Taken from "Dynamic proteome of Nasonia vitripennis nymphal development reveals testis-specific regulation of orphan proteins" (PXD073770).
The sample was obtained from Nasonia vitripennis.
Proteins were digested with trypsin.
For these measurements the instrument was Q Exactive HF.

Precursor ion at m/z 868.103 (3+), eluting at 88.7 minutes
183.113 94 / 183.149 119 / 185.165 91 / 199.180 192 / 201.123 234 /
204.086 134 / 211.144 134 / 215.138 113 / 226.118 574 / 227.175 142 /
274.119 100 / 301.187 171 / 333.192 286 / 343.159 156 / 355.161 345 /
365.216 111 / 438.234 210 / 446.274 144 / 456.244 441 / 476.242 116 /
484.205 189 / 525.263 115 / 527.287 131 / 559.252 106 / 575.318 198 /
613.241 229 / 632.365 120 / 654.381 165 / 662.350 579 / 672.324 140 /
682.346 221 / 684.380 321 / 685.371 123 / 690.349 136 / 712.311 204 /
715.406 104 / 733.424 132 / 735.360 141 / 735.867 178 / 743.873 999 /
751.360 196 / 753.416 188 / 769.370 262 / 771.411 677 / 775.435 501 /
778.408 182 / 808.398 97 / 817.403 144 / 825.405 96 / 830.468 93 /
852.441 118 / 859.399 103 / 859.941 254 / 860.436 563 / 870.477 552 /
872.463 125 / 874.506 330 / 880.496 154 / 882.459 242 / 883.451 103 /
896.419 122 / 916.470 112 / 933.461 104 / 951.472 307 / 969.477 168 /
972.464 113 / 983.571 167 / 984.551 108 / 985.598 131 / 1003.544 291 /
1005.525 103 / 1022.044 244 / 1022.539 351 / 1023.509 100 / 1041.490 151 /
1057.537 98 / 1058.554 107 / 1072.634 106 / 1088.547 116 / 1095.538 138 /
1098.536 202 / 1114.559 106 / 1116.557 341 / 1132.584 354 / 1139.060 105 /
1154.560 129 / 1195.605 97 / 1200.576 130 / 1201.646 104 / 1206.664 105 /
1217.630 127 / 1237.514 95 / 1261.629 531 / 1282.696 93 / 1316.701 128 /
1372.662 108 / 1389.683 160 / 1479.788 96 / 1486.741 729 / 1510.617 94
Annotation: [(183.113, "internal SI-18"), (183.149, "internal LP-28"), (201.123, "internal SI"), (211.144, "internal LP"), (226.118, "internal PQ"), (333.192, "y(2)"), (343.159, "b(3)"), (355.161, "internal PQE"), (438.234, "b(4)-18"), (446.274, "y(3)"), (456.244, "b(4)"), (476.242, "b(9)-18^2"), (484.205, "internal PQEE"), (575.318, "y(4)"), (613.241, "internal PQEEE"), (662.350, "y(5)"), (682.346, "b(6)"), (712.311, "internal PQEEEV"), (735.360, "y(12)-17^2"), (735.867, "b(13)^2"), (743.873, "y(12)^2"), (751.360, "b(7)-18"), (769.370, "b(7)"), (775.435, "y(6)"), (808.398, "y(13)-18^2"), (817.403, "y(13)^2"), (874.506, "y(7)"), (882.459, "b(8)"), (951.472, "b(9)-18"), (969.477, "b(9)"), (1003.544, "y(8)"), (1098.536, "b(10)-18"), (1116.557, "b(10)"), (1132.584, "y(9)"), (1195.605, "b(11)-18"), (1261.629, "y(10)"), (1372.662, "y(11)-17"), (1389.683, "y(11)"), (1486.741, "y(12)")]
Possible identities:
1) [+42.0106]-GDKLPESISFPQEEEVISELWK: 99%
Formula: C118H180N26O40 | Matched intensity: 53% | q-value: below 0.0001 | Protein's organism: Nasonia vitripennis | Order not shown by the fragments: G1-K3, P5-E6, W21-K22